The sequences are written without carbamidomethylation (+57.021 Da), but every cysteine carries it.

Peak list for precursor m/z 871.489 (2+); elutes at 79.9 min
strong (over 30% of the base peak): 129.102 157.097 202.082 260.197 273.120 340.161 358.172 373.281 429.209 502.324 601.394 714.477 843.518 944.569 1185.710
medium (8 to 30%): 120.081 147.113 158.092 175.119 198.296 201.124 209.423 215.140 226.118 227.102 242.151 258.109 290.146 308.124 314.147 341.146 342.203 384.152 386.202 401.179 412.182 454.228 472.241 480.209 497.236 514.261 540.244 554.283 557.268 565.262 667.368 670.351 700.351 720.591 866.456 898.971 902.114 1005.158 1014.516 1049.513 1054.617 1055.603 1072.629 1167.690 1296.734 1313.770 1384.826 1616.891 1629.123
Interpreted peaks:
129.102 a1
273.120 int SNA
260.197 y2
944.569 y8
1185.710 y10
202.082 int SN
157.097 b1
340.161 b3-H2O
373.281 y3
358.172 b3
502.324 y4
429.209 b4
714.477 y6
601.394 y5
843.518 y7
226.118 b2-H2O
670.351 b6
1072.629 y9
401.179 int SNAQ
147.113 y1
1055.603 y9-NH3
342.203 int ELV
412.182 b4-NH3
1296.734 y11-NH3
242.151 int QL
341.146 b3-NH3
472.241 int LQTE
314.147 int NAQ
1054.617 y9-H2O
557.268 b5
1313.770 y11
1167.690 y10-H2O
540.244 b5-NH3
Peptide: [Carbamyl]-ISNAQLQTELVEILK
Posterior probability: 0.99
Could also be: none in contention
Chemical formula: C76H132N20O26 | Monoisotopic mass: 1740.9622 Da | Explained intensity: 69% | Cleavages seen: 13 of 14 | Protein: Cullin-5 (CUL5, Q93034) | Residues: 729-743 | Organism: Homo sapiens | Measured neutral mass: 1740.963 Da | Residues the ladder does not order: S2-N3

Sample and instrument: This sample is of Homo sapiens origin. Experimental condition: clinical group: histologically normal; time: adult; material: CD4+ T cells; extract: basic reversed-phase peptide fractionation; method: basic reversed-phase fractionation, LTQ Orbitrap Elite; fraction: 20. The sample was digested using trypsin. MS/MS fragmentation: HCD.